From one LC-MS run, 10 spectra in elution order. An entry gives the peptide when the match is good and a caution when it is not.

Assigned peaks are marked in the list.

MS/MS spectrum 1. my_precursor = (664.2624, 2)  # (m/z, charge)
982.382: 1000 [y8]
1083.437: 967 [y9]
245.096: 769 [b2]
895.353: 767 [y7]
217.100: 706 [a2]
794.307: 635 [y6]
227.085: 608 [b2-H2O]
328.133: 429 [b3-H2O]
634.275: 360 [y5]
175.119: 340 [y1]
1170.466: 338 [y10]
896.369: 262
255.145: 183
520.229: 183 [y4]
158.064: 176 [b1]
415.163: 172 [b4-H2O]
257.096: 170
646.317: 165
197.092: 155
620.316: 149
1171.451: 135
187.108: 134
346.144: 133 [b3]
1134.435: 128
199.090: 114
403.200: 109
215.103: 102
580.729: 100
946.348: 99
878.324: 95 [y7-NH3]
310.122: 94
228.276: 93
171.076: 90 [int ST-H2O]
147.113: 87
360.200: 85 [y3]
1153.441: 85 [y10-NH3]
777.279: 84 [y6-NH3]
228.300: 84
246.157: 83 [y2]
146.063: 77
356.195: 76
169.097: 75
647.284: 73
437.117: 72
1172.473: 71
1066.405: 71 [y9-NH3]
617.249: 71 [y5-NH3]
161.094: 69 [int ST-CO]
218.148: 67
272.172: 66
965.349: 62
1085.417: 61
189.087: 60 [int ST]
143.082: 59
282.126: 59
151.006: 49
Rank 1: [Delta:H(2)C(2)]-MSTSTC[Carbamidomethyl]NC[Carbamidomethyl]NAR (confidence 90%)

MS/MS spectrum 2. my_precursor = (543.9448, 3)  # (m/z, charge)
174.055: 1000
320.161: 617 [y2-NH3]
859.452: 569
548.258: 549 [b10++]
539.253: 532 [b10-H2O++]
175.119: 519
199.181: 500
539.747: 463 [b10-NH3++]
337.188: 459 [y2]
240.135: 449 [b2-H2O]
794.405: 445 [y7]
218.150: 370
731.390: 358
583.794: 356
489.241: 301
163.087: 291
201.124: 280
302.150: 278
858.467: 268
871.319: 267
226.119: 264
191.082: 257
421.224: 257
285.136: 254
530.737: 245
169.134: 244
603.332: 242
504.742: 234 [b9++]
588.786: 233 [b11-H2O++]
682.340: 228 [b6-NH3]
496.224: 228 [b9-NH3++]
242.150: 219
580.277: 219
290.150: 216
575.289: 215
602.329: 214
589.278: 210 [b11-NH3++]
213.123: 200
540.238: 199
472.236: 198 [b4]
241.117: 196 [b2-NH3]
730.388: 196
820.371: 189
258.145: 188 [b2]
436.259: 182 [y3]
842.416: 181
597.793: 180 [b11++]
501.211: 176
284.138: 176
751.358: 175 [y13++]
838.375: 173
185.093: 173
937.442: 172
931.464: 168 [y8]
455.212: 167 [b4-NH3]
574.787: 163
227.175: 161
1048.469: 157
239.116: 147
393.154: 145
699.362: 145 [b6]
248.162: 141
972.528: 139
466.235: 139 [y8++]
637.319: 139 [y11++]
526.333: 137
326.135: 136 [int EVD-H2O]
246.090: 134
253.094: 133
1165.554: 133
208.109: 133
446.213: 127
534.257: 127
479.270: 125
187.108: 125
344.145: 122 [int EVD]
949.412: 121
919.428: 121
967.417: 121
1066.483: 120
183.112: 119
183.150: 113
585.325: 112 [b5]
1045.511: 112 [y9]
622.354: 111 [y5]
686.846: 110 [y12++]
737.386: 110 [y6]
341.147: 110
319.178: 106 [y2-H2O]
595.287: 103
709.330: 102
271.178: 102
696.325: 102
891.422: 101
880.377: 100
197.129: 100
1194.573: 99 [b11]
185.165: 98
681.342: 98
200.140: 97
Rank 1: KEVDINHGDSVVW[Trp->Kynurenin]K (confidence 90%)

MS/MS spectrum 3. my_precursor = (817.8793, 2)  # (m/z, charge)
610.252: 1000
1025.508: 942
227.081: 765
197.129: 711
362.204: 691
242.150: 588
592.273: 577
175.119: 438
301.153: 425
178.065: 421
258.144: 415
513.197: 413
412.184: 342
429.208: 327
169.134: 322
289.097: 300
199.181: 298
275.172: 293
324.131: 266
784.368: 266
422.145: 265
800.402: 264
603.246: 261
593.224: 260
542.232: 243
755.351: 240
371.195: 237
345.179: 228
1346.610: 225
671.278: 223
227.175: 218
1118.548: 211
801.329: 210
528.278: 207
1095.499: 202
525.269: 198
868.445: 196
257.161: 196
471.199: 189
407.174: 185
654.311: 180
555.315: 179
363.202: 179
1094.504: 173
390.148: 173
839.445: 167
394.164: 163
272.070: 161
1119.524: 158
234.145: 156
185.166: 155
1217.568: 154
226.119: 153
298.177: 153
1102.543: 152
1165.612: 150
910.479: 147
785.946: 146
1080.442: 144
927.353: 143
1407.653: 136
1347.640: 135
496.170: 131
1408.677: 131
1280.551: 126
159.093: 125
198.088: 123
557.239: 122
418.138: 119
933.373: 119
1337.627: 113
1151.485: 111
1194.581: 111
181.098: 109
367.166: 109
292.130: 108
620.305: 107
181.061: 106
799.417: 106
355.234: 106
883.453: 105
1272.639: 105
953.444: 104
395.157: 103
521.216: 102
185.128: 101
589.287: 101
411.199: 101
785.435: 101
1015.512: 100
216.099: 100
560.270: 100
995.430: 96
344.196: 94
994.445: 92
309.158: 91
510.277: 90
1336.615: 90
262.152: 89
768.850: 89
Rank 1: not identified

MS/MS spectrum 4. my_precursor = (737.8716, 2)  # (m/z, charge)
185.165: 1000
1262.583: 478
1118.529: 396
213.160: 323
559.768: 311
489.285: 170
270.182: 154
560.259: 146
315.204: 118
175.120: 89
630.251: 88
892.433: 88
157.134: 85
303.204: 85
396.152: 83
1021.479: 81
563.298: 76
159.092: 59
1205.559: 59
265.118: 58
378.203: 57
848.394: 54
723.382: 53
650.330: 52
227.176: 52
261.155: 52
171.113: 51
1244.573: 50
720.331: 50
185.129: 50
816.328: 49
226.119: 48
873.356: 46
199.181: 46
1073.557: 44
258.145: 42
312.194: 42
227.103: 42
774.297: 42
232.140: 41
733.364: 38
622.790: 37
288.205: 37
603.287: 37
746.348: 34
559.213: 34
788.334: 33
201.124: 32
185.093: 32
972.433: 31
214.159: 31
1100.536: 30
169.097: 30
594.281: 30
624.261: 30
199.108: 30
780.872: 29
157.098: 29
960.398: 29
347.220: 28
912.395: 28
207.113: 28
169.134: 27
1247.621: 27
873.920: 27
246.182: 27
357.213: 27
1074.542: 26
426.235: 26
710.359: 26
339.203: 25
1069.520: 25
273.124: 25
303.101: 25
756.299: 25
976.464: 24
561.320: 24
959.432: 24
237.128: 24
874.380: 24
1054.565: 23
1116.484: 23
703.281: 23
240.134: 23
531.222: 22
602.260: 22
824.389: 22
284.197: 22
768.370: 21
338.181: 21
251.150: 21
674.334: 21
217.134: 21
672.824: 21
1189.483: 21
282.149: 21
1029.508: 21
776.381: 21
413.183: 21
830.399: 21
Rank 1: unknown

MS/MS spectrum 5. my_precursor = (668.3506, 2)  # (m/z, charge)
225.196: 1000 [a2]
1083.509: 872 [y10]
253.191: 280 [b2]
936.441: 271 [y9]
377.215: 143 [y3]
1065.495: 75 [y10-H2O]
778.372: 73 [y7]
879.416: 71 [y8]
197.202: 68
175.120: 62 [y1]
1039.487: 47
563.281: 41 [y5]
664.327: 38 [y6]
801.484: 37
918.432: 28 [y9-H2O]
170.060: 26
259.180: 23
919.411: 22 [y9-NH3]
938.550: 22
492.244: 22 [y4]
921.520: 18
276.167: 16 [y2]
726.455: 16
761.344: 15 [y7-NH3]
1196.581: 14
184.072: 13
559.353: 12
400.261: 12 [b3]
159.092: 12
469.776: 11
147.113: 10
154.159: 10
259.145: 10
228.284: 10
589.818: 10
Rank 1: [Delta:H(2)C(2)]-IIFGTNTADTTR (confidence 80%)

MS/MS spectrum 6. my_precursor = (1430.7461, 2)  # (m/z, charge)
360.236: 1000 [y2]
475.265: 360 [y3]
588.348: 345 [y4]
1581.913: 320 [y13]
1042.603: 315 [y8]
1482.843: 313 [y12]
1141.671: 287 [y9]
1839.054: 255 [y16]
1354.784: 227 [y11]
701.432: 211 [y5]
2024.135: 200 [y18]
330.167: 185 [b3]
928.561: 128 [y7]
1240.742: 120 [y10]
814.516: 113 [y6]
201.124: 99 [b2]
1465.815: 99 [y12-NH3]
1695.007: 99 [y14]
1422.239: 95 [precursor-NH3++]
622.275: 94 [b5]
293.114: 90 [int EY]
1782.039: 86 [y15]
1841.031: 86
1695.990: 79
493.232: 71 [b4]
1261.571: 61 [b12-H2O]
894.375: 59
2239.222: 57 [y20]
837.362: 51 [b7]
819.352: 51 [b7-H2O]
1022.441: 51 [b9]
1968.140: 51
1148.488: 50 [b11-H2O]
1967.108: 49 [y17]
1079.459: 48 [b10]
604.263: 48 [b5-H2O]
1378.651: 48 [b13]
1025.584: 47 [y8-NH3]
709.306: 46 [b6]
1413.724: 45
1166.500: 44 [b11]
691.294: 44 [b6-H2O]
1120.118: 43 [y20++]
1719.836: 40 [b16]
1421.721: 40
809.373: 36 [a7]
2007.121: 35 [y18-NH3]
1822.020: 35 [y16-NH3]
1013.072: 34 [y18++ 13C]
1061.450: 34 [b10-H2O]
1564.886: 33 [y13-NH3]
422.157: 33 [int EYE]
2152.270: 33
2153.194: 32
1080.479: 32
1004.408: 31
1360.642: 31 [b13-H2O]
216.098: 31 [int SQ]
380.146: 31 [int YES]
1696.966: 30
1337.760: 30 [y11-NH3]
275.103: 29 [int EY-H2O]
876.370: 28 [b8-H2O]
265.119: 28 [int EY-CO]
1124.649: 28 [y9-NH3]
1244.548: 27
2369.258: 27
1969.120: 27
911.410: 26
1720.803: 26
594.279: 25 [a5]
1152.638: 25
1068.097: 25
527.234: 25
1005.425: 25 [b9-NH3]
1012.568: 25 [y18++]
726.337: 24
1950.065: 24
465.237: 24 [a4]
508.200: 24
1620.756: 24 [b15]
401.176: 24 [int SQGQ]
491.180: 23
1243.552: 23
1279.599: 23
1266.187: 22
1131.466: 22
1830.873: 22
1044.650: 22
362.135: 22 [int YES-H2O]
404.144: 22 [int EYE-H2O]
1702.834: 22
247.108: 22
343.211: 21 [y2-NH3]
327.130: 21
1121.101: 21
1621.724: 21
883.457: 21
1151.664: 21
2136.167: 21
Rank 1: SLEYESQGQGSIVQNVVNNLIIDK[Carbamidomethyl]R (confidence 75%)

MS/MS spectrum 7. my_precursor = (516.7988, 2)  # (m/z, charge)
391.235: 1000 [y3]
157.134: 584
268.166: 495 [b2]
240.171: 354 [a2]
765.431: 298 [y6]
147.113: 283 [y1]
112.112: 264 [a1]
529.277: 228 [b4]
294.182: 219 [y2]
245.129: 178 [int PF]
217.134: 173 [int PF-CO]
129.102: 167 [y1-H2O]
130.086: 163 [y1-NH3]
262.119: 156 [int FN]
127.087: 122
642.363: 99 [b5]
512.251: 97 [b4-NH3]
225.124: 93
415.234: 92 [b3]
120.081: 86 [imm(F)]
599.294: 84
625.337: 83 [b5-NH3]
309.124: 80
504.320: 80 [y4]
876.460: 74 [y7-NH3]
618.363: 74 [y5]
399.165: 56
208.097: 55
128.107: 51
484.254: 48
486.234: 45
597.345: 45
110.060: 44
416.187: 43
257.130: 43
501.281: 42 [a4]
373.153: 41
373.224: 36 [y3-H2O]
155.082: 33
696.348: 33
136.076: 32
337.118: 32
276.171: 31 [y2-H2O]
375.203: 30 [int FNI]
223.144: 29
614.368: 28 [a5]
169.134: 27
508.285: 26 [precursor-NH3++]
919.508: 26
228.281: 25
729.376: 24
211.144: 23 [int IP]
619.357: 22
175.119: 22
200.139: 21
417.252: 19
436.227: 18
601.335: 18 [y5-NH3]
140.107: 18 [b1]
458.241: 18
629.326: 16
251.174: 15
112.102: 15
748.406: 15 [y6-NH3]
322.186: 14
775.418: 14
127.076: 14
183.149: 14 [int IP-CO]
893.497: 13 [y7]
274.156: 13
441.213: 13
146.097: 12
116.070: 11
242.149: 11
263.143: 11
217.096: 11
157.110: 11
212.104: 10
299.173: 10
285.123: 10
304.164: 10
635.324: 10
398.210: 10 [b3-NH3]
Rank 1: [Delta:H(2)C(2)]-LQFNIPFK (confidence 90%)

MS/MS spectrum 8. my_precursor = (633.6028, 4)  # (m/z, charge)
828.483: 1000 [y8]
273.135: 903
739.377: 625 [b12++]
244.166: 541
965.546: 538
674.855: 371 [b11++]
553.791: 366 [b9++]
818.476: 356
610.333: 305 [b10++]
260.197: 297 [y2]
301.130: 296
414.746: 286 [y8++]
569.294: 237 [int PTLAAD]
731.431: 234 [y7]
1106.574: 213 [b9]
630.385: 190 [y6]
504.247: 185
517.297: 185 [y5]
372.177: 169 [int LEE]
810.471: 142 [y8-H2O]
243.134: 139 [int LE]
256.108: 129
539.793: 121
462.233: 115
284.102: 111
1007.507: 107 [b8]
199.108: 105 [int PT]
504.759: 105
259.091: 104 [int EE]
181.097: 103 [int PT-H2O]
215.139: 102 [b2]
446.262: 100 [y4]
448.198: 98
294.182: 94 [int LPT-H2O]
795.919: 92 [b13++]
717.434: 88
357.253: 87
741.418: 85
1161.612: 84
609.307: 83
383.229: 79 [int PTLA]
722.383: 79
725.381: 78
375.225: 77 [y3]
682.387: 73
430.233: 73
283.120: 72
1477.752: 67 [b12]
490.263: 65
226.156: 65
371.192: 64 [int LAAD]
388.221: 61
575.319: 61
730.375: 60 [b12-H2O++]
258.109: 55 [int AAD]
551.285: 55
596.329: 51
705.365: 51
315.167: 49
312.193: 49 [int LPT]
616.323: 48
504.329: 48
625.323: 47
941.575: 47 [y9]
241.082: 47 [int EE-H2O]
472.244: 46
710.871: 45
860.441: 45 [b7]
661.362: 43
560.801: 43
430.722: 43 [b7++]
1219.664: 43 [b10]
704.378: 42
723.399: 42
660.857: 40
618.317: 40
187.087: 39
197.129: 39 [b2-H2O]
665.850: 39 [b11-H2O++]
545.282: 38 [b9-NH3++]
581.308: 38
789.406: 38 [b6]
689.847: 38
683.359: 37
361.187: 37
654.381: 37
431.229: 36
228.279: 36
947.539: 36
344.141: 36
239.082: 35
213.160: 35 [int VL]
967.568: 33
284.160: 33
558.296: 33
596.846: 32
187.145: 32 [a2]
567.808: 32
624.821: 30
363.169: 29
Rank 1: LTHK[Carbamidomethyl]HDAFVLEEILPTLAADLK (confidence 30%); alternatively LTH[Carbamidomethyl]KHDAFVLEEILPTLAADLK (confidence 20%); alternatively LTHKH[Carbamidomethyl]DAFVLEEILPTLAADLK (confidence 20%)
Positional isomers that this scan does not fully resolve.

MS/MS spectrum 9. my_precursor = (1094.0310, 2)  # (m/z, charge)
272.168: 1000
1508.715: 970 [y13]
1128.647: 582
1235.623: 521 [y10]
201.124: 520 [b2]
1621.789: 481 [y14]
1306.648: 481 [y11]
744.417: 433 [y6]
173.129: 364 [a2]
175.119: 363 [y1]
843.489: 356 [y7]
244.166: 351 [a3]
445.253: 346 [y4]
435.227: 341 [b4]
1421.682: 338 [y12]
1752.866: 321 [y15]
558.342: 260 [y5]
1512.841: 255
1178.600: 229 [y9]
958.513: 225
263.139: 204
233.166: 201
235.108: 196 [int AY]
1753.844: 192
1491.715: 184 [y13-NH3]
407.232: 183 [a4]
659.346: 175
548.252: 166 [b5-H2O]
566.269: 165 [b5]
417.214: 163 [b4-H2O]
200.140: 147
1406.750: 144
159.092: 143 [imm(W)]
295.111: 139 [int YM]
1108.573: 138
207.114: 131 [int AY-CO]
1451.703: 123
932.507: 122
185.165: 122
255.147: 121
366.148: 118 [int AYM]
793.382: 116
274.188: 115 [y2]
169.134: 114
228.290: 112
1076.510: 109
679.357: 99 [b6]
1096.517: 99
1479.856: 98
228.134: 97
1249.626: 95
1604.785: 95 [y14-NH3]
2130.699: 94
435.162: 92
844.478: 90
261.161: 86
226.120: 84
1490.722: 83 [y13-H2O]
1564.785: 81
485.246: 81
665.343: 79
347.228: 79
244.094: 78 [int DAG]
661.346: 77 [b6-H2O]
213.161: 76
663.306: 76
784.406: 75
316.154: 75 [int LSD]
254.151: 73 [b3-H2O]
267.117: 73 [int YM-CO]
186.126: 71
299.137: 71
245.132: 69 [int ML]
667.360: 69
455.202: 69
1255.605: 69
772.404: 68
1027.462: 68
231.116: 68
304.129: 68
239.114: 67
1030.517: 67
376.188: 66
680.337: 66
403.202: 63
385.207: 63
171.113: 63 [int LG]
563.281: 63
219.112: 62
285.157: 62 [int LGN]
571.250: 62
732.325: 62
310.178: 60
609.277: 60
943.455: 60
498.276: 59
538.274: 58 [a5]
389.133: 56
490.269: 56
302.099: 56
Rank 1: SLAYMLSDAGYD[Carbamidomethyl]VWLGNVR (confidence 30%)

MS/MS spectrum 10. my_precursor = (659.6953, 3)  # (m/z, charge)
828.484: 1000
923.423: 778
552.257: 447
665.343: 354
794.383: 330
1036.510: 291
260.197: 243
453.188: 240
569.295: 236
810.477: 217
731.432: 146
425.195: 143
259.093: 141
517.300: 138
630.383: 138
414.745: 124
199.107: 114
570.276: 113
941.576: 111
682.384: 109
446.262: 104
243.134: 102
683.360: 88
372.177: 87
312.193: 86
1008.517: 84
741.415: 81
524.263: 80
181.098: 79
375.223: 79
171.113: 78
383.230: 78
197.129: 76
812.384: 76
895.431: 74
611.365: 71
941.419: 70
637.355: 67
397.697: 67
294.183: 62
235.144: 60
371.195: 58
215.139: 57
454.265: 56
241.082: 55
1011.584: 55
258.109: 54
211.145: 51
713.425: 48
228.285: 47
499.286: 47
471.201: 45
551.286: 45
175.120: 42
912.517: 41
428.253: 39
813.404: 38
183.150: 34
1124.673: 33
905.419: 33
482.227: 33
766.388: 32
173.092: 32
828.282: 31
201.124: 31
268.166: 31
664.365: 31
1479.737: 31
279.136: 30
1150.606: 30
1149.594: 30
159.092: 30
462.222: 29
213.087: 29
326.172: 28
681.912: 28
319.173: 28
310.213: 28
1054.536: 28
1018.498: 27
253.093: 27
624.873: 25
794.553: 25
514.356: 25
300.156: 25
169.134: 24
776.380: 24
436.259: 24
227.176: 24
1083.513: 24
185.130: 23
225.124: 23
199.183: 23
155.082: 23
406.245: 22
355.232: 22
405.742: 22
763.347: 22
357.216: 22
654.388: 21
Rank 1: unknown

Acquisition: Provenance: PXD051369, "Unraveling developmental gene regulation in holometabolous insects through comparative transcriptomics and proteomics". Organism of origin: Bombyx mori. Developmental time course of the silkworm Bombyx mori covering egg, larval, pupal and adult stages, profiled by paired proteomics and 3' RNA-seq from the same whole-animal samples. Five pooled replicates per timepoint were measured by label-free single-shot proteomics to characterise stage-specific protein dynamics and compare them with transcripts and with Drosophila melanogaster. Recorded for this sample: material: whole animal; time: egg, freshly laid (white); stage: egg. Digestion enzyme: trypsin. Instrument: Orbitrap Exploris 480, HCD.